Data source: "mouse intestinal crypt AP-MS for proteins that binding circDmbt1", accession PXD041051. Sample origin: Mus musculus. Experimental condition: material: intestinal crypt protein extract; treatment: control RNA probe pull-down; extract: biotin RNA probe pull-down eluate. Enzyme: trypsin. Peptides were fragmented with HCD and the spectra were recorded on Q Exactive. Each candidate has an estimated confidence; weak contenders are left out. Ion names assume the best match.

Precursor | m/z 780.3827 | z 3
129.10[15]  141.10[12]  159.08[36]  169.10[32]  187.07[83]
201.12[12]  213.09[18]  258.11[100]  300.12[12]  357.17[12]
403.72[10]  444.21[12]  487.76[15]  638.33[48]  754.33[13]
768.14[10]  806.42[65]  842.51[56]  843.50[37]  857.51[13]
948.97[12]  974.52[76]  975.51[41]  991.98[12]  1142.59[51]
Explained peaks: y_5 638.33, y_7 +PA 806.42, y_7^2 403.72, y_9 +PA 974.52, y_9^2 487.76, y_11 +PA 1142.59, y_21^2 991.98, b_2 +DA 187.07, b_3 +A 258.11, b_4 +V 357.17, b_5 +S 444.21, a_2 159.08, int AP-CO 141.10, int AP 169.10, int PD 213.09, int SPD 300.12
Putative peptide: DAAVSPDLGAGGDAPAPAPAPAH[Carbamidomethyl]TR
Estimated confidence: long shot, 35%
Precursor neutral mass: 2338.126 Da